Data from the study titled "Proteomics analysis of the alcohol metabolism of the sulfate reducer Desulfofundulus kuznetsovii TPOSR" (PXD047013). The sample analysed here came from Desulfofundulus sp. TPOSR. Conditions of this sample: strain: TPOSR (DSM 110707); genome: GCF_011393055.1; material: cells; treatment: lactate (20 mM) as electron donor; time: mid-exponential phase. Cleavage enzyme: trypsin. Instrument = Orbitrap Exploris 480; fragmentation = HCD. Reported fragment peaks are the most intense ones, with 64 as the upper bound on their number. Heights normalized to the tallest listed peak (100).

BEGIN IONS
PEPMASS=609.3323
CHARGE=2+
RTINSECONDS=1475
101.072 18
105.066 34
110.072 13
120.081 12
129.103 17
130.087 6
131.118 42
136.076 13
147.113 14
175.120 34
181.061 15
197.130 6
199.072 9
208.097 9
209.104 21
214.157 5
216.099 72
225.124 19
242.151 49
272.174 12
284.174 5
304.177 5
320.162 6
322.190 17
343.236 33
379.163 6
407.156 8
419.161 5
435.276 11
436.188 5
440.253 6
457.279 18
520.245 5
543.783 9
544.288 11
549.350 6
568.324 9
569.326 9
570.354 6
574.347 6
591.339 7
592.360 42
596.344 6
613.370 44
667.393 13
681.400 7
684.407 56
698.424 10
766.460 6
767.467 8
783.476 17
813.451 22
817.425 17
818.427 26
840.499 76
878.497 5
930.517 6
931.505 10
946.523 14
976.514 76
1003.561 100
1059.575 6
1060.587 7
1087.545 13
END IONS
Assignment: LQYDQLNPVK (0.99)
Modifications: none; Intensity explained: 30%; Protein match: PmbA protein (SAMN02745219_01742, A0A1M6GI57); Observed mass: 1216.650 Da
Fragment annotation: 101.072 is Q immonium; 129.103 is y1-H2O; 130.087 is y1-NH3; 136.076 is Y immonium; 147.113 is y1; 214.157 is a2; 225.124 is b2-NH3; 242.151 is b2; 343.236 is y3; 407.156 is internal QYD; 440.253 is y4-NH3; 457.279 is y4; 520.245 is b4; 543.783 is y9-H2O²⁺; 544.288 is y9-H2O²⁺ iso1; 681.400 is y6-NH3; 698.424 is y6; 813.451 is y7; 976.514 is y8; 1087.545 is y9-NH3
Likely co-fragmented peptide: ASLRYPEIQVVAVNHK (3+), giving 284.174 is y2; 568.324 is y5; 667.393 is y6; 766.460 is y7; 817.425 is b7